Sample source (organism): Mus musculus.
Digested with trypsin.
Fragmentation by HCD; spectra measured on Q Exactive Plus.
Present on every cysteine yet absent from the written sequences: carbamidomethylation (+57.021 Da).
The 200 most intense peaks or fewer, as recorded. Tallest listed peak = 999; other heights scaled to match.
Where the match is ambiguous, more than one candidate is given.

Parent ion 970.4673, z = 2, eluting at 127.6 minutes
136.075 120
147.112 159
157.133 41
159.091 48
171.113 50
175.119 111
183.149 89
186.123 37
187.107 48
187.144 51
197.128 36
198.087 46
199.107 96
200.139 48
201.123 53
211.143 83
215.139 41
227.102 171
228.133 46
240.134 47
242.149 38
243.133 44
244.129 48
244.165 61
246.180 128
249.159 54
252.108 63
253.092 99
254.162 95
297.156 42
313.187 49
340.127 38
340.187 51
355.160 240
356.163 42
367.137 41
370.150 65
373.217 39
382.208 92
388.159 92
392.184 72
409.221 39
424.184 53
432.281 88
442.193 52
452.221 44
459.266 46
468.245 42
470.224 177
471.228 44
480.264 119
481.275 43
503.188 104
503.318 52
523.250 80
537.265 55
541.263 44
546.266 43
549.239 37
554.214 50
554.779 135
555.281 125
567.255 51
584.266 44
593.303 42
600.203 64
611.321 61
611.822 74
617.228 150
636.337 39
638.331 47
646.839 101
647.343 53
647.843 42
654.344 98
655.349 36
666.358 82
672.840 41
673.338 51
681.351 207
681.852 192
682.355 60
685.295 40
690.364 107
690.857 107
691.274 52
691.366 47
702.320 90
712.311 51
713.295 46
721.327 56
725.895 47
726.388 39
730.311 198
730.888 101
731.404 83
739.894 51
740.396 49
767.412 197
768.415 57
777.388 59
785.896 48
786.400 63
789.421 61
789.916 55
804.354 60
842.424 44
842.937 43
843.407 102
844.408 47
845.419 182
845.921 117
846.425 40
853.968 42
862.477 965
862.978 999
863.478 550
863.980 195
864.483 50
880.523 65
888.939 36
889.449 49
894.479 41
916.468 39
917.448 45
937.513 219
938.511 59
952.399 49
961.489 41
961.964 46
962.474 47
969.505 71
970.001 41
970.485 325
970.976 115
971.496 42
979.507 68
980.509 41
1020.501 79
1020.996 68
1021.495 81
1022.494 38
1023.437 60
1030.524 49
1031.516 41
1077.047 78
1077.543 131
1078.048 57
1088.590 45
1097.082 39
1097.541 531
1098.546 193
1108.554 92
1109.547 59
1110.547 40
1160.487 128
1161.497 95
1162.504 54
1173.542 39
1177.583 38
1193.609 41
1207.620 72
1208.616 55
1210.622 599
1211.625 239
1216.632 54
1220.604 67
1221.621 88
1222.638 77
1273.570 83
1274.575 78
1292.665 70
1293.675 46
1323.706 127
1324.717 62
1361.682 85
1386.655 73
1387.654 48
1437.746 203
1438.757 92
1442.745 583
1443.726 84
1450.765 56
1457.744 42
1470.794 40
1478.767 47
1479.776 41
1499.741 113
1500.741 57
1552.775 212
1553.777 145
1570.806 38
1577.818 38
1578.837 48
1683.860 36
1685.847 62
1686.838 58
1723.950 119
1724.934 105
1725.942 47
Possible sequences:
- YSHDNIICGITSVAFSR 99%
Formula: C84H130N24O27S | Matched intensity: 35% | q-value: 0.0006 | Protein: Guanine nucleotide-binding protein G(I)/G(S)/G(T) subunit beta-2 (Gnb2, P62880) | Taxon: Mus musculus | Order not fixed by the main ion series: G9-I10, S12-V13, F15-S16
Peak identities: immonium Y = 136.075; y1 = 175.119; int SHD = 340.127; int HDN = 367.137; b3-H2O = 370.150; b3 = 388.159; y3 = 409.221; y4 = 480.264; b4 = 503.188; b5-NH3 = 600.203; b5 = 617.228; y6 = 666.358; a6 = 702.320; b6-H2O = 712.311; b6-NH3 = 713.295; b6 = 730.311; y7 = 767.412; y7 iso1 = 768.415; b7 = 843.407; b7 iso1 = 844.408; y15++ = 845.419; y15++ iso1 = 845.921; y15++ iso2 = 846.425; y8-H2O = 862.477; y8-H2O iso1 = 863.478; y8-H2O iso2 = 864.483; y16++ = 888.939; y16++ iso1 = 889.449; y9 = 937.513; y9 iso1 = 938.511; precursor-NH3++ = 961.964; precursor-NH3++ iso1 = 962.474; y10 = 1097.541; y10 iso1 = 1098.546; b10 = 1173.542; y11-NH3 = 1193.609; y11 = 1210.622; y11 iso1 = 1211.625; y12 = 1323.706; y12 iso1 = 1324.717; y13 = 1437.746; y13 iso1 = 1438.757; y14 = 1552.775; y14 iso1 = 1553.777